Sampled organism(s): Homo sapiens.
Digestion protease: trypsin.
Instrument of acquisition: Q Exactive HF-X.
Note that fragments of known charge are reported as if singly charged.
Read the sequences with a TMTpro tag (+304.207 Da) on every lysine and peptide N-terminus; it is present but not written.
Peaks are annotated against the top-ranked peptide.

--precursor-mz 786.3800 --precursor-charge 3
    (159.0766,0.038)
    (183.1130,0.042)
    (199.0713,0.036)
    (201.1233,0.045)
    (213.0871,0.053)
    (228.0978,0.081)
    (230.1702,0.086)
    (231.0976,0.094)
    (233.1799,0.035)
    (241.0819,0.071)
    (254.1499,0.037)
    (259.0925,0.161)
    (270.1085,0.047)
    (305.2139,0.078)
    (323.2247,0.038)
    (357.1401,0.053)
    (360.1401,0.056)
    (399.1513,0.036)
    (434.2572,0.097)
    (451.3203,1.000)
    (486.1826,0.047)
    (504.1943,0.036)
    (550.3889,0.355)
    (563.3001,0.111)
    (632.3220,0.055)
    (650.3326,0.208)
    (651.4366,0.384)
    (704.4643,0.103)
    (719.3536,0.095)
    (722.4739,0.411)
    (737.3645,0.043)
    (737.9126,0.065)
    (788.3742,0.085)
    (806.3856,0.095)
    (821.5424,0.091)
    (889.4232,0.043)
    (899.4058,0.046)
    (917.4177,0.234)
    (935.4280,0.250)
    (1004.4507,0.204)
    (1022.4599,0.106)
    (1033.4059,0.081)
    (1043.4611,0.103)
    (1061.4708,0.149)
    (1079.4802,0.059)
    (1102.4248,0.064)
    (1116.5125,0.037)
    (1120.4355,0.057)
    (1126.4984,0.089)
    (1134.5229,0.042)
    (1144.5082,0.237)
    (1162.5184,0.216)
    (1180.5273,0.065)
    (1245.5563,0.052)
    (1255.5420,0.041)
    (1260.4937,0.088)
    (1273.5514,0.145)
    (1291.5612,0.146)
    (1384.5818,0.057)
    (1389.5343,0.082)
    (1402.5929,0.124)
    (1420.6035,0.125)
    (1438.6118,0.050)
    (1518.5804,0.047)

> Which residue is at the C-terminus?
The residue is lysine (K).

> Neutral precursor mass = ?
Taking the proton mass 1.00728 off the m/z and then multiplying by 3 gives 2356.118 Da.

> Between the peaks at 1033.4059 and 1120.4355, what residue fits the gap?
The residue mass of serine (S) is 87.0320, which matches the gap of 87.0296.

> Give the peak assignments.
451.32 (y1+), 550.39 (y2+), 651.44 (y3+), 722.47 (y4+), 821.54 (y5+), 434.26 (b1+), 563.30 (b2+), 650.33 (b3+), 737.36 (b4+), 1033.41 (b6+), 1120.44 (b7+), 704.46 (y4-H2O+), 632.32 (b3-H2O+), 719.35 (b4-H2O+), 806.39 (b5-H3PO4+), 935.43 (b6-H3PO4+), 1022.46 (b7-H3PO4+), 1102.42 (b7-H2O+), 1079.48 (b8-H3PO4+), 1180.53 (b9-H3PO4+), 1260.49 (b9-H2O+), 1389.53 (b10-H2O+), 1438.61 (b11-H3PO4+), 1518.58 (b11-H2O+), 159.08 (internal-GT), 183.11 (internal-TV-H2O), 201.12 (internal-TV), 213.09 (internal-TE-H2O), 231.10 (internal-TE), 241.08 (internal-EE-H2O), 259.09 (internal-EE), 360.14 (internal-TEE), 305.21 (whole tag)

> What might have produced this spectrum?
EESSS[+79.9663]ESGTEEVATVK
P(correct): 0.90
Runners-up: EESS[+79.9663]SESGTEEVATVK [0.05]
Localization is not certain.

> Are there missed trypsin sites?
None were missed.

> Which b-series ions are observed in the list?
b1, b2, b3, b4, b6 and b7.

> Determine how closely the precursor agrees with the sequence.
The theoretical m/z is 786.3799, which gives an error of +0.1 ppm.

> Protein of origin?
Titin (TTN, Q8WZ42), residues 4260 to 4275.